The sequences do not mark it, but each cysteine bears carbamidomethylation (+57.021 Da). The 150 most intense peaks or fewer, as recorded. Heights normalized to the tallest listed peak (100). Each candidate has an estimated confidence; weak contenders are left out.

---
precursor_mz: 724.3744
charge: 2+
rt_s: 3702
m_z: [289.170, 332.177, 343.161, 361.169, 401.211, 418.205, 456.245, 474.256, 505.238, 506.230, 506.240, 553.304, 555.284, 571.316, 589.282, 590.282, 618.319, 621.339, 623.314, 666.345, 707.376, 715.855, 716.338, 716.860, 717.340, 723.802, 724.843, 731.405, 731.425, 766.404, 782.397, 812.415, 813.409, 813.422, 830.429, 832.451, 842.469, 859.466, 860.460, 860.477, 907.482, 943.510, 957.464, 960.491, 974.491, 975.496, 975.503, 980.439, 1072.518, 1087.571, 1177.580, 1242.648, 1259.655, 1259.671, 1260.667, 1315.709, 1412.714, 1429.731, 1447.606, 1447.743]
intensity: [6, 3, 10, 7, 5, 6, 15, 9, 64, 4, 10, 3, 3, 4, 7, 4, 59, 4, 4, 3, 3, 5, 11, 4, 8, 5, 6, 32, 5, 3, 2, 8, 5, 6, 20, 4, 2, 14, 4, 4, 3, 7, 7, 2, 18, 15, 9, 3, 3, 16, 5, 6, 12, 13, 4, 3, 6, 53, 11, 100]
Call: TSATLDQLISENR
Estimated confidence: secure, 99%
Modifications: none; Theoretical neutral mass: 1446.7314 Da; Mass error: +1.9 ppm; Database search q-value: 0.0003; Residues whose order the peaks leave open: T1-S2, A3-T4, E11-R13
Assigned peaks:
y3: 418.205
y4: 505.238
y5: 618.319
y6: 731.405
y7: 859.466
y8: 974.491
y9: 1087.571
y11: 1259.655
b4: 361.169
b5: 474.256
b6: 589.282
b8: 830.429
b9: 943.510
y8-17: 957.464
y11-17: 1242.648
b4-18: 343.161
b5-18: 456.245
b8-18: 812.415
b8-17: 813.409
prec-17(2+): 715.855
prec: 1447.743
y4 iso1: 506.240
b6 iso1: 590.282
b8-18 iso1: 813.422
y7 iso1: 860.477
y8 iso1: 975.496
y8 iso1: 975.503
y11 iso1: 1260.667

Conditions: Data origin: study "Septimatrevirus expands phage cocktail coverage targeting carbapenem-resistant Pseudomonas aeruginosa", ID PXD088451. Septimatrevirus and Pbunavirus phages were isolated and characterized for host range against carbapenem-resistant Pseudomonas aeruginosa, cytotoxicity and cocktail stability. Proteomics was used to characterize a purified phage preparation (virion proteins); a single run is deposited. Digestion protease: trypsin. Tandem mass spectra were obtained on timsTOF HT.